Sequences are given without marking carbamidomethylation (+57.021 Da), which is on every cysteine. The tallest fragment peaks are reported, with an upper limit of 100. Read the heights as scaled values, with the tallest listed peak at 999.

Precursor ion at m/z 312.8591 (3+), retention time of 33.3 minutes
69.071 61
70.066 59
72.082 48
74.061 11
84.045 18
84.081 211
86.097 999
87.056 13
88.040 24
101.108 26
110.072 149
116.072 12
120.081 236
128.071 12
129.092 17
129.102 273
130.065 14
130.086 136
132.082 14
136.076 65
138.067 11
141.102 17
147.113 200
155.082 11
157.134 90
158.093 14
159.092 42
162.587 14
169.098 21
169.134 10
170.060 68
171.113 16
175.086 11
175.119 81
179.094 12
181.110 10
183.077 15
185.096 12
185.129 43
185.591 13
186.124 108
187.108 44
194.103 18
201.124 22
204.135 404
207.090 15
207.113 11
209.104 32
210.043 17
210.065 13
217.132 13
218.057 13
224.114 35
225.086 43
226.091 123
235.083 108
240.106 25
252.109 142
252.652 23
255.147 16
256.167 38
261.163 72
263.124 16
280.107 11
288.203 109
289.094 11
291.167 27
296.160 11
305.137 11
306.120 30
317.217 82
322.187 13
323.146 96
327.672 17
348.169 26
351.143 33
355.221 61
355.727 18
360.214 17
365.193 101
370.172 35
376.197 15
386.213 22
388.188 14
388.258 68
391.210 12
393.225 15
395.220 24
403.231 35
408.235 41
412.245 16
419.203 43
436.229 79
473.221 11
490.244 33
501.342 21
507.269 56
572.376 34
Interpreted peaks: 147.11 is y1; 74.06 is y1^2+; 204.14 is y2; 317.22 is y3; 388.26 is y4; 501.34 is y5; 572.38 is y6; 355.22 is y7^2+; 412.25 is y8^2+; 365.19 is b3; 436.23 is b4; 129.10 is y1-18; 130.09 is y1-17; 186.12 is y2-18; 187.11 is y2-17; 348.17 is b3-17; 419.20 is b4-17; 408.24 is a4; 157.13 is AI-28 internal; 171.11 is IG internal; 181.11 is HA-28 internal; 185.13 is AI internal; 209.10 is HA internal; 224.11 is NH-28 internal; 252.11 is NH internal; 256.17 is AIA internal; 322.19 is HAI internal; 323.15 is NHA internal; 393.23 is HAIA internal; 84.08 is K-17 immonium; 86.10 is L/I immonium; 87.06 is N immonium; 101.11 is K immonium; 110.07 is H immonium
Rank 1: INHAIAIGK, probability 0.99
Share of listed intensity explained: 64%
Protein match: Pyruvate kinase (pyk-1, B7WNA0)
Location: 872-880
Protein's organism: Caenorhabditis elegans
Measured neutral mass: 935.555 Da
Stretches of unproven order: none

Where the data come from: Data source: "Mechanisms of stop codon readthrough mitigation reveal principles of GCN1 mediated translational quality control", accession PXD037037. Organisms in this study: Caenorhabditis elegans and Homo sapiens. Digestion protease: trypsin. Fragmentation: HCD; instrument: Q Exactive HF.